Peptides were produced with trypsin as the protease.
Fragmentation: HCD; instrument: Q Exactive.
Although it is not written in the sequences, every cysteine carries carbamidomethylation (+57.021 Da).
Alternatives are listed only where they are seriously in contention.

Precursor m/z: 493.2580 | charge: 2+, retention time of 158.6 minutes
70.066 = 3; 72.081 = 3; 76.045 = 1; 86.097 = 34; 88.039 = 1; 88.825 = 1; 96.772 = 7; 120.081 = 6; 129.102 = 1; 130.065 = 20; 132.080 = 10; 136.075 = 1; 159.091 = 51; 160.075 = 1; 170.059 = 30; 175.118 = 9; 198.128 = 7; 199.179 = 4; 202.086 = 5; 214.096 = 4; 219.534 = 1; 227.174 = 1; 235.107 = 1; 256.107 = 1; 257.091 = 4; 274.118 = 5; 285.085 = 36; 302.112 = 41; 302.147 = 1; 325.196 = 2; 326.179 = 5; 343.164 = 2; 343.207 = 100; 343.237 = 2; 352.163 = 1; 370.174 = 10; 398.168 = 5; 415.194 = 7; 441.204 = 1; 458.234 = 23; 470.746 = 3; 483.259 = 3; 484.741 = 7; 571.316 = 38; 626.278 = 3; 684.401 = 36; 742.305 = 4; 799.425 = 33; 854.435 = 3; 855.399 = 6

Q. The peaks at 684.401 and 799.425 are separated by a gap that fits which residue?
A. The spacing comes out at 115.024. That corresponds to aspartate (D), residue mass 115.027.

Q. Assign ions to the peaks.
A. 70.066 is immonium P, 86.097 is immonium L/I, 88.039 is immonium D, 159.091 is immonium W, 175.118 is y1, 199.179 is int. II-28, 227.174 is int. II, 274.118 is a2, 302.112 is b2, 325.196 is y3-18, 326.179 is y3-17, 343.207 is y3, 415.194 is b3, 441.204 is y4-17, 458.234 is y4, 484.741 is precursor-17^2, 571.316 is y5, 684.401 is y6, 799.425 is y7

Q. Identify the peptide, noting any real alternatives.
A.
  WDIIDPAR: high

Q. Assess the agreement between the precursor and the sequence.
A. With a calculated m/z of 493.2587, the error comes to -1.5 ppm.

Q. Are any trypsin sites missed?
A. Zero missed sites.

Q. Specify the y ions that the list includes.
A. y1, y3, y4, y5, y6 and y7.